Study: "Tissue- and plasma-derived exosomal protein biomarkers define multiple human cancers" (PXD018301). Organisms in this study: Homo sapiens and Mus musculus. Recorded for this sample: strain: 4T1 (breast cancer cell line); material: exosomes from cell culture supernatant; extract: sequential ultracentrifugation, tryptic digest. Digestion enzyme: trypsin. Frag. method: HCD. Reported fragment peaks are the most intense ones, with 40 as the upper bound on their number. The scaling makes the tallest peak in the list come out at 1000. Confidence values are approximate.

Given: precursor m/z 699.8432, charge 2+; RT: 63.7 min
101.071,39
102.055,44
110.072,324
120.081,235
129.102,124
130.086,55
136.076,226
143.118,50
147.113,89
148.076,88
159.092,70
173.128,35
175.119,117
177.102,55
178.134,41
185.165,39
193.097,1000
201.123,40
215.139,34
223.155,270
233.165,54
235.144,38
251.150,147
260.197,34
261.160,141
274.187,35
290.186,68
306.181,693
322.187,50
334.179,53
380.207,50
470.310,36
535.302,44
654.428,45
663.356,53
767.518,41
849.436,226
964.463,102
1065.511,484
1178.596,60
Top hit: [Carbamidomethyl]-YITDWQNVFR [probable]
Elemental formula: C65H91N17O18
Precursor error: -0.7 ppm
Bonds covered: 8 of 9
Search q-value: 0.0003
Measured neutral mass: 1397.672 Da
Residues whose order the peaks leave open: N7-V8
Marked peaks: 193.10 [a1]; 306.18 [a2]; 1065.51 [y8]; 120.08 [imm. F]; 136.08 [imm. Y]; 849.44 [y6]; 175.12 [y1]; 964.46 [y7]; 159.09 [imm. W]; 1178.60 [y9]; 334.18 [b2]; 663.36 [y5]; 322.19 [y2]; 535.30 [y4]; 101.07 [imm. Q]; 215.14 [internal IT]